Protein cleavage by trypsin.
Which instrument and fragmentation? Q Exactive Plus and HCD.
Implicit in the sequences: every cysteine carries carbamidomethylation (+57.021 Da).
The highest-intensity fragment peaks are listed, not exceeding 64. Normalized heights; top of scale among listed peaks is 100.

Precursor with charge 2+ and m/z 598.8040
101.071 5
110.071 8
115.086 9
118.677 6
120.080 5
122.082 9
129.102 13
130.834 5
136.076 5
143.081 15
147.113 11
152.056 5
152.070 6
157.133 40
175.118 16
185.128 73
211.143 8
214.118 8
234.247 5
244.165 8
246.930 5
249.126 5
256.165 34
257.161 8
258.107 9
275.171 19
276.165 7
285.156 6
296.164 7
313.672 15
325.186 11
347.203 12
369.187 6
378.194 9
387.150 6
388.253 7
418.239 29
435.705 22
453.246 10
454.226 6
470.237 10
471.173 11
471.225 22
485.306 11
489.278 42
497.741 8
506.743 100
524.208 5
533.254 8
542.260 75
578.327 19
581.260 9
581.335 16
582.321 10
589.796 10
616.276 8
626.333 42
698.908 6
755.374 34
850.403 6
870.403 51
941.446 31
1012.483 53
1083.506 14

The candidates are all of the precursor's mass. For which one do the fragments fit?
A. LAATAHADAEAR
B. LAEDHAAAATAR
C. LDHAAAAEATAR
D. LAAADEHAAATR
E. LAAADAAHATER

D: LAAADEHAAATR. Totals of matched b and y ions: 9 for A, 10 for B, 6 for C, 20 for D and 13 for E.

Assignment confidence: 99%
Fragment assignments:
m/z 110.071: Imm-H
m/z 115.086: int. AA-CO
m/z 143.081: int. AA
m/z 157.133: a(2)+
m/z 175.118: y(1)+
m/z 185.128: b(2)+
m/z 214.118: int. AAA
m/z 256.165: b(3)+
m/z 258.107: int. AAD
m/z 276.165: y(2)+
m/z 313.672: y(6)++
m/z 347.203: y(3)+
m/z 369.187: y(7)-H2O++
m/z 378.194: y(7)++
m/z 387.150: int. AADE
m/z 418.239: y(4)+
m/z 435.705: y(8)++
m/z 471.225: y(9)++
m/z 489.278: y(5)+
m/z 497.741: y(10)-H2O++
m/z 506.743: y(10)++
m/z 533.254: y(11)-H2O++
m/z 542.260: y(11)++
m/z 589.796: parent-H2O++
m/z 626.333: y(6)+
m/z 755.374: y(7)+
m/z 850.403: b(9)+
m/z 870.403: y(8)+
m/z 941.446: y(9)+
m/z 1012.483: y(10)+
m/z 1083.506: y(11)+